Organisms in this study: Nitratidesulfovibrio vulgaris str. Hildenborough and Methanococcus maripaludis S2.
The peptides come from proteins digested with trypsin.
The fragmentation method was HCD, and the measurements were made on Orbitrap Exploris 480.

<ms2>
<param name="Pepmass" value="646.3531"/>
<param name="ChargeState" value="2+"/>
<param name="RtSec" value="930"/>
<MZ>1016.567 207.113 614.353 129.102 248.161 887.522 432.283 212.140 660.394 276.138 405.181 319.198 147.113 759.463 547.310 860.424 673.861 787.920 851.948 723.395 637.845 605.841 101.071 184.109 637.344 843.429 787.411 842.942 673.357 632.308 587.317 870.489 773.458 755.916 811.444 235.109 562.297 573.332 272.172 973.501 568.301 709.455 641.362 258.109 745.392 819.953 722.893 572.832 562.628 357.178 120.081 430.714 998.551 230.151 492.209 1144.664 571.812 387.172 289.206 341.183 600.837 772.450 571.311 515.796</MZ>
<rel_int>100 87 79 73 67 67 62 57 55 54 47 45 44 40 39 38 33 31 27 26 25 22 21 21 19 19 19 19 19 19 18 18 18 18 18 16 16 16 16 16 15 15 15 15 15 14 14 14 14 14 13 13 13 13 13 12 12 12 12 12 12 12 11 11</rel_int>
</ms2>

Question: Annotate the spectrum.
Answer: 147.113: y(1) | 248.161: y(2) | 319.198: y(3) | 432.283: y(4) | 547.310: y(5) | 660.394: y(6) | 759.463: y(7) | 887.522: y(8) | 1016.567: y(9) | 1144.664: y(10) | 572.832: y(10)^2+ | 276.138: b(2) | 405.181: b(3) | 632.308: b(5) | 745.392: b(6) | 860.424: b(7) | 430.714: b(7)^2+ | 973.501: b(8) | 129.102: y(1)-H2O | 230.151: y(2)-H2O | 870.489: y(8)-NH3 | 998.551: y(9)-H2O | 212.140: b(2)-CH4SO | 341.183: b(3)-CH4SO | 387.172: b(3)-H2O | 614.353: precursor-CH4SO^2+ | 637.344: precursor-H2O^2+ | 258.109: internal EQ | 357.178: internal EQV | 101.071: immonium Q | 573.332: y(10)^2+ 13C | 637.845: precursor-H2O^2+ 13C

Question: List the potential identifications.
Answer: M[Oxidation]KEQVIDIATK [0.99]

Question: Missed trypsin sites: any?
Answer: 1; cleavage was missed after K2.